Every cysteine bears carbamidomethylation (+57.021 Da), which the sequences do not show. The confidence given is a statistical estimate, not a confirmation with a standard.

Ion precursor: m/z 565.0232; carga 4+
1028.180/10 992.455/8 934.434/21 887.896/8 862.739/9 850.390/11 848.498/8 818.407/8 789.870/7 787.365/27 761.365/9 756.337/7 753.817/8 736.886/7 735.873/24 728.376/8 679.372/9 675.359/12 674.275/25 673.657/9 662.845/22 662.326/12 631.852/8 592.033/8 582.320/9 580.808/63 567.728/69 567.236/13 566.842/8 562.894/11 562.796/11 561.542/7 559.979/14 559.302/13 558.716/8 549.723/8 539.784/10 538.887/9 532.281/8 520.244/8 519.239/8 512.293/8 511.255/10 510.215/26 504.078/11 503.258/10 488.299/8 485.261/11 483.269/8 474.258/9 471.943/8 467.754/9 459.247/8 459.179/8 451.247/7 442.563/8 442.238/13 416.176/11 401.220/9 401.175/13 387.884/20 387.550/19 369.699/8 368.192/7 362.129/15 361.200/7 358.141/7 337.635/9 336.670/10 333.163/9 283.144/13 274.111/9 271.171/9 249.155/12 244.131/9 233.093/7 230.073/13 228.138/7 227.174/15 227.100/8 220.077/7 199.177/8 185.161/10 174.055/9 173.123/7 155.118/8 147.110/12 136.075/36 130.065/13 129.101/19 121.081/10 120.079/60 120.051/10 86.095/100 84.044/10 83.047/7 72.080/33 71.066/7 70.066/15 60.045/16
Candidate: DARDESIFYPEFNQLKER [90%]
Modified residues: none
Formula: C100H149N27O33
Calculated mass: 2256.0811 Da
Mass error: -7.7 ppm
Intensity explained: 36%
Cleavages seen: 6 of 17
Stretches of unproven order: D1-S6, F12-R18
Peak annotations: y7^2+ 467.754; y8^2+ 532.281; y9^2+ 580.808; y10^2+ 662.326; y11^2+ 735.873; b6 674.275; b6^2+ 337.635; b7 787.365; b8 934.434; y7-NH3^2+ 459.247; internal RDE 401.175; internal FNQL 503.258; internal SIFY 511.255; Imm-S 60.045; Imm-P 70.066; Imm-E-H2O 84.044; Imm-L/I 86.095; Imm-F 120.079; Imm-Y 136.075; Imm-F 13C 121.081

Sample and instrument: The analysed material came from Sus scrofa domesticus. Conditions of this sample: strain: Large White x Landrace crossbred sows; time: day 6 after onset of estrus or insemination; method: Agilent 6550 Q-TOF, reversed-phase C18, positive ESI, auto MS/MS. Enzyme used for proteolysis: trypsin. The fragments were produced by CID.